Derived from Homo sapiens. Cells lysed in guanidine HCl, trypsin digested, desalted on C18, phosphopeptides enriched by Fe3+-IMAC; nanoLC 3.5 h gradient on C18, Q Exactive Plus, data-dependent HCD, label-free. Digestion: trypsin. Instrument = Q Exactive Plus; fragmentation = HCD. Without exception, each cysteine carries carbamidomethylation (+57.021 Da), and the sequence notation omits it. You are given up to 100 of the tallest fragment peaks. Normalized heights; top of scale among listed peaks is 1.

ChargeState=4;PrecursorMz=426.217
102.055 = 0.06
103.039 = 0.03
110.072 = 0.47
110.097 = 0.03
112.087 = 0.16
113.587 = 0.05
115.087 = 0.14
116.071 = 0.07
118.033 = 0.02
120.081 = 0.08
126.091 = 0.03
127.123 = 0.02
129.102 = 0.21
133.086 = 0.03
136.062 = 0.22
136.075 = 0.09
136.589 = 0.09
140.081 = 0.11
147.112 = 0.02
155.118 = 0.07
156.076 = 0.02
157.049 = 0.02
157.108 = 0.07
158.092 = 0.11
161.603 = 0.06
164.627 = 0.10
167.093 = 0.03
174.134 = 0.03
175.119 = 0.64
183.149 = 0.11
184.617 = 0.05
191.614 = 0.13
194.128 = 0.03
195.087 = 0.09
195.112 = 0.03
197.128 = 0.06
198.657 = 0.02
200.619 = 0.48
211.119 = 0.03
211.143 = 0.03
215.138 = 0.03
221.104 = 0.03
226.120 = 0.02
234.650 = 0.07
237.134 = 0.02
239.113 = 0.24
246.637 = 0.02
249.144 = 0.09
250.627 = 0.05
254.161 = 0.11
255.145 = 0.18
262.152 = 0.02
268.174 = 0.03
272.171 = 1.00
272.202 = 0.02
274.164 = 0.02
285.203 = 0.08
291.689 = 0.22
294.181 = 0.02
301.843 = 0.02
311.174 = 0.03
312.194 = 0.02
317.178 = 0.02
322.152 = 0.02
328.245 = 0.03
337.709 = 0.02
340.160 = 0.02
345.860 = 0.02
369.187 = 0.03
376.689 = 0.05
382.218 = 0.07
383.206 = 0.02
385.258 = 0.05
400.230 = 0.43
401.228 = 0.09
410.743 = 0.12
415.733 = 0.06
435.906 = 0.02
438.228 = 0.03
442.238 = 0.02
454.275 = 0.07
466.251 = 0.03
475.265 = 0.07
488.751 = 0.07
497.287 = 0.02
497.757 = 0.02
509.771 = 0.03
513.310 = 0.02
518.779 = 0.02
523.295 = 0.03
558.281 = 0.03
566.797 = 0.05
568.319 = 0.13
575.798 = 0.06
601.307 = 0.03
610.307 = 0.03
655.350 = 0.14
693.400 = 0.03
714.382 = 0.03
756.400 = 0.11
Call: RKDPLTHTSNS(ph)LPR
Confidence: 98%
Other candidates: n/a
Modifications: phosphorylation on S11 | Molecular formula: C68H117N24O25P | Cleavages seen: 9 of 13 | Taxon: Homo sapiens | Measured neutral mass: 1700.839 Da | Order not shown by the fragments: R1-K2, L5-T8
Annotation: 272.171 (y2), 175.119 (y1), 200.619 (b3++), 110.072 (imm. H), 400.230 (b3), 239.113 (TH internal), 255.145 (y2-NH3), 112.087 (imm. R-NH3), 655.350 (y6-H3PO4), 191.614 (b3-H2O++), 568.319 (y5-H3PO4), 254.161 (y2-H2O), 158.092 (y1-NH3), 183.149 (PL-CO internal), 756.400 (y7-H3PO4), 249.144 (b4++), 136.589 (y2++), 285.203 (b2), 475.265 (b8++), 454.275 (y4-H3PO4), 157.108 (y1-H2O), 382.218 (b3-H2O), 197.128 (LT-H2O internal), 415.733 (b7-H2O++), 575.798 (b10++), 385.258 (y3), 566.797 (b10-H2O++), 184.617 (y3-NH3++), 215.138 (LT internal), 509.771 (b9-H2O++), 211.119 (TH-CO internal), 610.307 (b11-H3PO4++), 268.174 (b2-NH3), 221.104 (TH-H2O internal), 211.143 (PL internal), 693.400 (b6-H2O), 312.194 (PLT internal), 383.206 (b3-NH3), 497.287 (b4), 317.178 (b8+++), 294.181 (PLT-H2O internal), 340.160 (THT internal), 497.757 (y9-H3PO4++), 518.779 (b9++), 322.152 (THT-H2O internal)